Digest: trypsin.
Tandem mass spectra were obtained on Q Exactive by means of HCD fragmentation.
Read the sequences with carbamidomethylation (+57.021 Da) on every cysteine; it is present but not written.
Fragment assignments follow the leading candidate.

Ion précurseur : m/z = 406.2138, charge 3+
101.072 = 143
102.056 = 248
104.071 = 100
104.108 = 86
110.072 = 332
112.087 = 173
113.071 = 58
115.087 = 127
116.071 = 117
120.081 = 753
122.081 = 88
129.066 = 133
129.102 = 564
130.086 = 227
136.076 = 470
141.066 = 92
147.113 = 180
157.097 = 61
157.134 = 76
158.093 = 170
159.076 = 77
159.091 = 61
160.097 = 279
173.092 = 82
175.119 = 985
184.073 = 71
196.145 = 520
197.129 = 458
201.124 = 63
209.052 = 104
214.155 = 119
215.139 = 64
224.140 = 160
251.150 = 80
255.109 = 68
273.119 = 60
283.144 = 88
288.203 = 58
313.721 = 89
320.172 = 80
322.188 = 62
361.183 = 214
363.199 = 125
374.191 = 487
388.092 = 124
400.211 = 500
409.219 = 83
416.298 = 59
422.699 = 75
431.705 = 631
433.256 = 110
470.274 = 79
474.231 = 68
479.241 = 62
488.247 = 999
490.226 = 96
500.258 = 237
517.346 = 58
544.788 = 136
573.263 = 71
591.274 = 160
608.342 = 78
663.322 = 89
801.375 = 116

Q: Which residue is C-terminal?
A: Arginine, symbol R.

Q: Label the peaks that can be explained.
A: 175.119 is y1, 361.183 is y3, 490.226 is y4, 591.274 is y5, 374.191 is y6(2+), 431.705 is y7(2+), 488.247 is y8(2+), 544.788 is y9(2+), 158.093 is y1-NH3, 273.119 is y2-NH3, 573.263 is y5-H2O, 422.699 is y7-H2O(2+), 479.241 is y8-H2O(2+), 224.140 is b2-H2O, 101.072 is a1, 214.155 is a2, 400.211 is precursor-H2O(3+), 102.056 is Imm-E, 112.087 is Imm-R-NH3

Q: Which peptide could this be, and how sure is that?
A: QLLDRTEADR 99%

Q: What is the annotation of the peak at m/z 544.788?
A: What appears at m/z 544.788 is y9(2+), namely the last 9 residues (LLDRTEADR), charge 2+.

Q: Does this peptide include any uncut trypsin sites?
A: The chain stayed uncut after R5, which makes 1.